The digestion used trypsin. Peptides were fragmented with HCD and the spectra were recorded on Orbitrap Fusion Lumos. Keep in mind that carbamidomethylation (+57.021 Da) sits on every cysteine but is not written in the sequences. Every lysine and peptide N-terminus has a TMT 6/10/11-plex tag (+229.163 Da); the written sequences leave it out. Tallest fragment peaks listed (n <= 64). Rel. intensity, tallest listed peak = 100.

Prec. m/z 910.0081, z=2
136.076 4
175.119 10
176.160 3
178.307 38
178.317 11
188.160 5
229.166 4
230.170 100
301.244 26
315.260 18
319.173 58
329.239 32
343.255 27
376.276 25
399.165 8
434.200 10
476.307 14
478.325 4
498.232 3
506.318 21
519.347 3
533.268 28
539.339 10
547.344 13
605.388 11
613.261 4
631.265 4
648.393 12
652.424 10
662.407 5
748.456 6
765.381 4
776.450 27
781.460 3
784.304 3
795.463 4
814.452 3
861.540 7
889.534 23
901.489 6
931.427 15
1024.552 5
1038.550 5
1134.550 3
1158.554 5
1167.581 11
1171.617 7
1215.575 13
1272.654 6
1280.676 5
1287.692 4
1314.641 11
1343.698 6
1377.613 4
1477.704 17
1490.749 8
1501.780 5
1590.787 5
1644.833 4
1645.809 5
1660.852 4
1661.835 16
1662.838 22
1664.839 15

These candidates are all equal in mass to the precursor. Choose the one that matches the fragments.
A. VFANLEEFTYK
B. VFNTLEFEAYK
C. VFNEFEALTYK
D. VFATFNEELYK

Option D.

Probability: 99%
Peak assignments: 136.076 immonium Y; 230.170 intact tag; 301.244 a1; 329.239 b1; 376.276 y1; 476.307 b2; 519.347 a3; 539.339 y2; 547.344 b3; 648.393 b4; 652.424 y3; 781.460 y4; 795.463 b5; 901.489 precursor-17^2; 1024.552 y6; 1038.550 b7; 1167.581 b8; 1171.617 y7; 1272.654 y8; 1280.676 b9; 1343.698 y9
Probably co-isolated: IYVGNLPWDVDSGR, 2+, precursor 910.48. Ions: 175.119 y1; 319.173 y3; 434.200 y4; 506.318 b2; 533.268 y5; 605.388 b3; 662.407 b4; 776.450 b5; 889.534 b6; 931.427 y8; 1158.554 y10; 1215.575 y11; 1287.692 b9; 1314.641 y12; 1477.704 y13; 1501.780 b11